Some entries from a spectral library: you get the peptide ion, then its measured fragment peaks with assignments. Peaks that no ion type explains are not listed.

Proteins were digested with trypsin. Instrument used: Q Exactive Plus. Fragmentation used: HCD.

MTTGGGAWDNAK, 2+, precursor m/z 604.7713
129.1024, 999 (y1-H2O)
130.0864, 342 (y1-NH3)
147.1128, 403 (y1)
159.0921, 99 (immonium W)
201.1231, 62 (y2-NH3)
205.1004, 155 (a2)
215.0849, 87 (b2-H2O)
218.1501, 64 (y2)
233.0940, 66 (b2)
332.1933, 84 (y3)
447.2208, 61 (y4)
633.2985, 67 (y5)
875.4019, 54 (y9)
Estimated probability: 99%

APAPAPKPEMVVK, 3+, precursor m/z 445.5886
129.1025, 999 (y1-H2O)
130.0865, 332 (y1-NH3)
141.1023, 568 (a2)
147.1129, 368 (y1)
169.0972, 441 (b2)
173.1286, 196 (y3^2+)
240.1349, 65 (b3)
246.1805, 65 (y2)
457.2089, 48 (internal PEMV)
702.3865, 114 (y6)
927.5318, 46 (y8)
Estimated probability: 99%